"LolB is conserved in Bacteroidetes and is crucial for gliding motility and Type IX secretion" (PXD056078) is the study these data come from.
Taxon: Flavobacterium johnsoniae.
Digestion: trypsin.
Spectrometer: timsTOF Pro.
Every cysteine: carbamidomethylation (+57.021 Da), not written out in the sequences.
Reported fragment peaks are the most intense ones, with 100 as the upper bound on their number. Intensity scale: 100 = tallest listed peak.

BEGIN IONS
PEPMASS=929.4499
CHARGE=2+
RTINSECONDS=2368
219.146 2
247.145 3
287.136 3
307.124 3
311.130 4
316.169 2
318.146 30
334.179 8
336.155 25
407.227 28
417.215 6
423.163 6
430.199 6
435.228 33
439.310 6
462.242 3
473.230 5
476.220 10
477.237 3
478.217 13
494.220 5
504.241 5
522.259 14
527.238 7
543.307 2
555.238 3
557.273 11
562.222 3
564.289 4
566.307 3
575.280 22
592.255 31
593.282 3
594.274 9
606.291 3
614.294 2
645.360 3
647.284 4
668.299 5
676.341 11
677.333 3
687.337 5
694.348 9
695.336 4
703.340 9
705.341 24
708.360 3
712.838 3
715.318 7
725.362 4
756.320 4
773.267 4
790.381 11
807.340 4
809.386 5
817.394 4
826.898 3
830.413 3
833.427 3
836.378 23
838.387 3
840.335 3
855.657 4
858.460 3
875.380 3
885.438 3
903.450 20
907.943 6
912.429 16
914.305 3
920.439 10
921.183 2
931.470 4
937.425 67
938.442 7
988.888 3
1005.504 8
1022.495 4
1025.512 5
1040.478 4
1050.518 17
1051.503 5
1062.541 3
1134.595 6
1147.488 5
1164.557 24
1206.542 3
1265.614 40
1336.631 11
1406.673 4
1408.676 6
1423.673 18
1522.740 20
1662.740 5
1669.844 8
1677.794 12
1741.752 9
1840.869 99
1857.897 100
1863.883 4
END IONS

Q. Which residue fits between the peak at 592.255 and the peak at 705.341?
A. It works out to 113.086, which fits leucine or isoleucine (L/I) (residue mass 113.084).

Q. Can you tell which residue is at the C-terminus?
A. Residue: lysine (K).

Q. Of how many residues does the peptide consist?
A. Peptide length = 17 residues.

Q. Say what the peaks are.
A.
247.145: int. FV
287.136: int. ATN
318.146: b3-18
336.155: b3
407.227: a4
417.215: b4-18
435.228: b4
478.217: y4
504.241: b5-18
522.259: b5
575.280: b6-18
592.255: y5
593.282: b6
676.341: b7-18
687.337: y6-18
694.348: b7
703.340: y13-18^2
705.341: y6
790.381: b8-18
826.898: y15-17^2
836.378: y7
903.450: b9-18
920.439: precursor-18^2
937.425: y8
1005.504: b10-17
1022.495: b10
1050.518: y9
1164.557: y10
1265.614: y11
1336.631: y12
1406.673: y13-17
1423.673: y13
1522.740: y14
1857.897: precursor

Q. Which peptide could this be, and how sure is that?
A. STFVSATNITMLNDSEK [secure]

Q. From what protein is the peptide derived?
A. T9SS C-terminal target domain-containing protein (SAMN05444388_104392, A0A1M5N246), residues 290 to 306.

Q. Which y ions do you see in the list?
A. y4, y5, y6, y7, y8, y9, y10, y11, y12, y13 and y14.

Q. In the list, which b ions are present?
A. b3, b4, b5, b6, b7 and b10.

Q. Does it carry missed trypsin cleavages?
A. No, none.